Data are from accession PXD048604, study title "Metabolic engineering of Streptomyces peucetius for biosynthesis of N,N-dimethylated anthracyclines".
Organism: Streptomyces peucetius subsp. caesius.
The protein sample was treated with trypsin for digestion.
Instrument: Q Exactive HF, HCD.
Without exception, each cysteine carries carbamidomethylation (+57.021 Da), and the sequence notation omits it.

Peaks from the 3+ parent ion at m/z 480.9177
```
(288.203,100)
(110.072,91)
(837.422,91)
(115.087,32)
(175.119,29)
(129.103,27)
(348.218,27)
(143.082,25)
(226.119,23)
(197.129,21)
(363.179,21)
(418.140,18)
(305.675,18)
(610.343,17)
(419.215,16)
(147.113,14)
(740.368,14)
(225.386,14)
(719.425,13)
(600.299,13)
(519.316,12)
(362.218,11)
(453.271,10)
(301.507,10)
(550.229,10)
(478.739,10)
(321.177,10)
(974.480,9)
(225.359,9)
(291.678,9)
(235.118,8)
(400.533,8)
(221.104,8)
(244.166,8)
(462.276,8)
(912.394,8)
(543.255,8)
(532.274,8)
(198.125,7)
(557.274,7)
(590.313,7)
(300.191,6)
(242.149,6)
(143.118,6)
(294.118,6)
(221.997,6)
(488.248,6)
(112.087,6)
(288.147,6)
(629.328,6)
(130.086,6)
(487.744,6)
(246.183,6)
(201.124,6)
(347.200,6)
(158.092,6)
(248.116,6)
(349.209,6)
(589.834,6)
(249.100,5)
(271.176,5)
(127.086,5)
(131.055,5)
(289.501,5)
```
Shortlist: {"AAVPQHPAHEDLR": 0.99}
Molecular formula: C62H97N21O19; Share of listed intensity explained: 61%; Bond coverage: 8 of 12; Neutral mass: 1439.731 Da; Order not fixed by the main ion series: P4-Q5, A8-H9, E10-D11
Annotation: {"y_2": 288.20, "imm. H": 110.07, "y_7": 837.42, "a_2": 115.09, "y_1": 175.12, "b_2": 143.08, "int. PQ": 226.12, "int. VP": 197.13, "int. PQH": 363.18, "y_7(2+)": 419.22, "y_6": 740.37, "y_10(2+)": 600.30, "int. PAHED": 550.23, "y_8-H2O(2+)": 478.74, "y_8": 974.48, "int. HP": 235.12, "y_10(3+)": 400.53, "y_9-NH3(2+)": 543.26, "y_4": 532.27, "int. PQ-CO": 198.13, "b_3": 242.15, "y_8(2+) iso1": 488.25, "imm. R-NH3": 112.09, "y_8(2+)": 487.74, "y_1-NH3": 158.09, "y_2-NH3": 271.18}
Looks chimeric with: KRTSHITVVVSSK, charge 3, m/z 481.29; its peaks: y_1 147.11, y_3 321.18, y_5 519.32, b_5 610.34, y_7 719.43